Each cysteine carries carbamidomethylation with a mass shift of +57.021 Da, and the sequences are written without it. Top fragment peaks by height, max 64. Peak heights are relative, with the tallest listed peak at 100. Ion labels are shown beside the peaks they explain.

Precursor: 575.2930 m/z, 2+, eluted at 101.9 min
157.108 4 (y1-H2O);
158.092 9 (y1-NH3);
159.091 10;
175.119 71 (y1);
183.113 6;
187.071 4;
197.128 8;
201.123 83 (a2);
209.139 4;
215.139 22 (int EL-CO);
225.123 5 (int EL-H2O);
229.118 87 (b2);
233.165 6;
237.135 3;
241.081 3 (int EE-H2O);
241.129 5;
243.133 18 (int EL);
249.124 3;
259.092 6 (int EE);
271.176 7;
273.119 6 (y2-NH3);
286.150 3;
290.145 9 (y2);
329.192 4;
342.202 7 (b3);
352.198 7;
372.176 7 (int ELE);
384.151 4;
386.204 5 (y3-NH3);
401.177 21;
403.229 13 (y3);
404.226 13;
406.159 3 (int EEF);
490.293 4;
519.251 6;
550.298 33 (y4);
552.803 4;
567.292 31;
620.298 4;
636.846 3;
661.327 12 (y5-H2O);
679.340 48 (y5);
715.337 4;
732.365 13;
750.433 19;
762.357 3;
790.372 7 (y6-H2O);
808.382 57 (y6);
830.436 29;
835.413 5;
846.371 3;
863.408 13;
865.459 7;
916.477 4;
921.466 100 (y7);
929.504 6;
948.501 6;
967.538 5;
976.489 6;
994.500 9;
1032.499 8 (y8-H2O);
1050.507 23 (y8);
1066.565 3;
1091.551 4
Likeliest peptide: VELEEFLDR - 99%
Modifications: none
Chemical formula: C51H80N12O18
Error: +0.1 ppm
Bond coverage: 8 of 8
Stretches of unproven order: none

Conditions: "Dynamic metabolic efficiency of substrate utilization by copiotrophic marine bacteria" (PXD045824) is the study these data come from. The study's record names Alteromonas macleodii and Ruegeria pomeroyi DSS-3. The sample was digested using trypsin. The instrument used was Orbitrap Fusion.